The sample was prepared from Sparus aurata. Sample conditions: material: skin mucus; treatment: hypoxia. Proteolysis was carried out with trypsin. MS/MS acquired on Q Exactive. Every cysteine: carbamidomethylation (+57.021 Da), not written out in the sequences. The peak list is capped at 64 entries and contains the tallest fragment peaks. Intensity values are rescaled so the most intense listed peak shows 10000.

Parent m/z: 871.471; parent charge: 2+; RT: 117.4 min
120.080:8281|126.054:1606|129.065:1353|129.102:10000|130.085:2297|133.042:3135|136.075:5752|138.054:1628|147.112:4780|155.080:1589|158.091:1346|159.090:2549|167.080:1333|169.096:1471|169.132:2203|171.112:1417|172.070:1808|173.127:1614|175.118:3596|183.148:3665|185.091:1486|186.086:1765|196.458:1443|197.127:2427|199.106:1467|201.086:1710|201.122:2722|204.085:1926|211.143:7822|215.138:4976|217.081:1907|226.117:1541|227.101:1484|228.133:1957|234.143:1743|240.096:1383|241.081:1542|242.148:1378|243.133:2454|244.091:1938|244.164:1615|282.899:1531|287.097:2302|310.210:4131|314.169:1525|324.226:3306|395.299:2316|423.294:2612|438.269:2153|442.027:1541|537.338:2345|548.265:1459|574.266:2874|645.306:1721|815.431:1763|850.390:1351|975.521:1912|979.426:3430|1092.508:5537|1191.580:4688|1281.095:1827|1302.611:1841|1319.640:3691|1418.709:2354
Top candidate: IPLVQVIENSTGQESK
Estimated probability: 99%
Mods: none
Molecular formula: C75H128N20O27
Theoretical neutral mass: 1740.9258 Da
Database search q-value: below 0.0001
Source protein: MAP/microtubule affinity-regulating kinase 3 (MARK2, A0A671TNB3)
Measured neutral mass: 1740.927 Da
Annotation: 129.102 y1-H2O; 211.143 b2; 1092.508 y10; 147.112 y1; 1191.580 y11; 310.210 int. PLV; 1319.640 y12; 183.148 a2; 979.426 y9; 324.226 b3; 423.294 b4; 1418.709 y13; 537.338 int. PLVQV; 395.299 a4; 130.085 y1-NH3; 438.269 int. PLVQ; 1302.611 y12-NH3; 234.143 y2; 548.265 y5; 850.390 y8